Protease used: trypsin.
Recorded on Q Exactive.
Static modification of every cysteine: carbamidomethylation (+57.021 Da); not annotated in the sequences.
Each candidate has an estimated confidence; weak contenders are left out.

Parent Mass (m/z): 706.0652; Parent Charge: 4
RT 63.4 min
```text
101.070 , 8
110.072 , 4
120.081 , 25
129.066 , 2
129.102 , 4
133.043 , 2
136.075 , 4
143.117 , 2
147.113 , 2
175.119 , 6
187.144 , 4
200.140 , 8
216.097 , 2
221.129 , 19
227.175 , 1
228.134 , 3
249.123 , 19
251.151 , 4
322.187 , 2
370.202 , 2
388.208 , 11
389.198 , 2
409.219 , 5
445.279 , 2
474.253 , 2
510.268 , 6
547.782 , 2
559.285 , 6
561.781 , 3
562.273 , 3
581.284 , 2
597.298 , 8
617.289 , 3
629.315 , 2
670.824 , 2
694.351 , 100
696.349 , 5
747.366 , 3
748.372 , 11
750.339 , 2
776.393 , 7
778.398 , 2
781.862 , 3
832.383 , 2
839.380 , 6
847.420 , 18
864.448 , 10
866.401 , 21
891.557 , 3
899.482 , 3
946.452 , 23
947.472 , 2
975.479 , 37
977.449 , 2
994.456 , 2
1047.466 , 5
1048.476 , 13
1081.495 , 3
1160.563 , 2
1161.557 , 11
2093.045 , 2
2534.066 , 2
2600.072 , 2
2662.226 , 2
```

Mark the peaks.
y1 +R	175.119
y2 +F	322.187
y3 +S	409.219
y4 +T	510.268
y5 +S	597.298
y6 +P	694.351
y8 +GD	866.401
y9 +Q	994.456
y10 +S	1081.495
b2 +IH	251.151
b3 +H	388.208
b6 +PSG	629.315
b8 +FA	847.420
b9 +Q	975.479
b10++ +F	561.781
b3-H2O	370.202
internal SQ	216.097
internal FT-CO	221.129
internal FT	249.123
immonium Q	101.070
immonium H	110.072
immonium F	120.081
immonium C(cam)	133.043

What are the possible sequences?
* IHHPSGFAQFTDCQNSQGDPSTSFR [0.99]

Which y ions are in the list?
y1, y2, y3, y4, y5, y6, y8, y9 and y10.

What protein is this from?
PFTAIRE-interacting factor 1B (Pif1B, Q8WTI7), residues 341 to 365.

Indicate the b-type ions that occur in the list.
b2, b3, b6, b8, b9 and b10.

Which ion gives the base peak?
Peak at m/z 694.351, assigned y6: the last 6 residues (PSTSFR), charge 1+.